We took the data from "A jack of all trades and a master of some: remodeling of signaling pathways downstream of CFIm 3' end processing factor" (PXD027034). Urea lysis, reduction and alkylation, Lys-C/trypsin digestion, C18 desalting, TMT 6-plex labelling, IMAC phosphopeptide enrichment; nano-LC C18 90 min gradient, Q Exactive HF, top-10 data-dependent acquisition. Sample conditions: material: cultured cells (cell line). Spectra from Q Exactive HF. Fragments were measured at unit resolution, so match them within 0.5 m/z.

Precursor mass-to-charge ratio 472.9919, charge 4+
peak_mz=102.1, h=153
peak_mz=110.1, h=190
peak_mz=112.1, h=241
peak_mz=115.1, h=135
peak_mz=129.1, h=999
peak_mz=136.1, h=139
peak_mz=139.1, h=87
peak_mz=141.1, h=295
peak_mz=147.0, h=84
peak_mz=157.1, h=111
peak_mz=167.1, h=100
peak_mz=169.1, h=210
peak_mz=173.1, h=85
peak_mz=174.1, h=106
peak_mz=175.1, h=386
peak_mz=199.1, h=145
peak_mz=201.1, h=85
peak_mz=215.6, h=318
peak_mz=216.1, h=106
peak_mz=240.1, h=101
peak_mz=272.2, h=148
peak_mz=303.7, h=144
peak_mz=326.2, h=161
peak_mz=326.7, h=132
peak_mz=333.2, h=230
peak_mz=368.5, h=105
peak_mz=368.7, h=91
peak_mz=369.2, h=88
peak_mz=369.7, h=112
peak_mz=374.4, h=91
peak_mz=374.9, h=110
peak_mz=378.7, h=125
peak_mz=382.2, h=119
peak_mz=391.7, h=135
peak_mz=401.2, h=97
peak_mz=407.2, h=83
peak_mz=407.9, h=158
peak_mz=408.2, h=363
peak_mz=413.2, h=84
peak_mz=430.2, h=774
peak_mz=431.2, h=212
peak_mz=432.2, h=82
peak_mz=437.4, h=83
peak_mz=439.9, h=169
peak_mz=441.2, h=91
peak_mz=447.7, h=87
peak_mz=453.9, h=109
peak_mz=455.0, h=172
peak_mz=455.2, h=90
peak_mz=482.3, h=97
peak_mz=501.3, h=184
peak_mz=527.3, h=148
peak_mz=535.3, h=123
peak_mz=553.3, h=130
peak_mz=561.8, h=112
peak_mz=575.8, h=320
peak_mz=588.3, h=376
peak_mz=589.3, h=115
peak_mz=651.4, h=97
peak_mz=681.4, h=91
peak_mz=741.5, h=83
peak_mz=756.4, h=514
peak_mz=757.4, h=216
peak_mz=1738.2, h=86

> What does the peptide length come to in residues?
It has 17 residues.

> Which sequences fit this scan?
GDVKESKM[+15.9949]QITPETPGR (90%) or GDVKESKM[+15.9949]QITPEPTGR (10%)
The peaks leave doubt about the order of one residue pair.

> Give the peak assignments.
157.1 = y1-18; 173.1 = b2; 175.1 = y1; 215.6 = y4^2; 272.2 = b3; 382.2 = b4-18; 413.2 = y4-17; 430.2 = y4; 431.2 = y4 iso1; 437.4 = b8-18^2; 501.3 = b9-18^2 or a5; 588.3 = a6

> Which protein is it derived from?
Protein aurora borealis (BORA, Q6PGQ7), residues 2 to 18.

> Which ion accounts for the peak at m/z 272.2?
m/z 272.2 is due to b3, that is, the first 3 residues (GDV), charge 1+.

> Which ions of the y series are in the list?
y1 and y4.

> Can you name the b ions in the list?
b2 and b3.